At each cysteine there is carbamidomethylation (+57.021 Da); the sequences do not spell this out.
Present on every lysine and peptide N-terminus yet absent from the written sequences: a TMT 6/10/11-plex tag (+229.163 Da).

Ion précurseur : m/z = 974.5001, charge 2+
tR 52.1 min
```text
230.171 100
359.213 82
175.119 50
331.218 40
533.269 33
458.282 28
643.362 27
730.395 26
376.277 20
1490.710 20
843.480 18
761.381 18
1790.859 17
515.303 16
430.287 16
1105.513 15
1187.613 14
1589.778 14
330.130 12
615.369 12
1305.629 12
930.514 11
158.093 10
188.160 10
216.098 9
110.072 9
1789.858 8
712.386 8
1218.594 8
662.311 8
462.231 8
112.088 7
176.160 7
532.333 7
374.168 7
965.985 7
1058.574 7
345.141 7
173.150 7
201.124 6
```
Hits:
1. EVGQSLSQEVEAASER (confident)
Modifications: only the fixed ones
Chemical formula: C77[13C]4H135N22[15N]O32
Monoisotopic mass: 1946.9748 Da
Explained intensity: 87%
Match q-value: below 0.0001
Protein: Alanine--tRNA ligase, mitochondrial (Aars2, Q14CH7)
Position in protein: 786-801
Taxon: Mus musculus
Assigned peaks:
imm(R-NH3)	112.088
y1-NH3	158.093
y1	175.119
internal SL	201.124
internal QS	216.098
cleaved tag	230.171
a1	331.218
internal SQE	345.141
b1	359.213
y3-NH3	374.168
a2	430.287
b2	458.282
y4	462.231
b3	515.303
y5	533.269
a4	615.369
b4	643.362
y6	662.311
b5-H2O	712.386
b5	730.395
y7	761.381
b6	843.480
b7	930.514
prec-NH3 2+	965.985
b8	1058.574
y10	1105.513
b9	1187.613
y11	1218.594
y12	1305.629
y14	1490.710
y15	1589.778

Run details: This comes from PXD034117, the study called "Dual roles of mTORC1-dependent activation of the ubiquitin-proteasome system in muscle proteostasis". The specimen is from Mus musculus. Conditions of this sample: material: skeletal muscle. Digestion was done with trypsin. Measured on Q Exactive HF.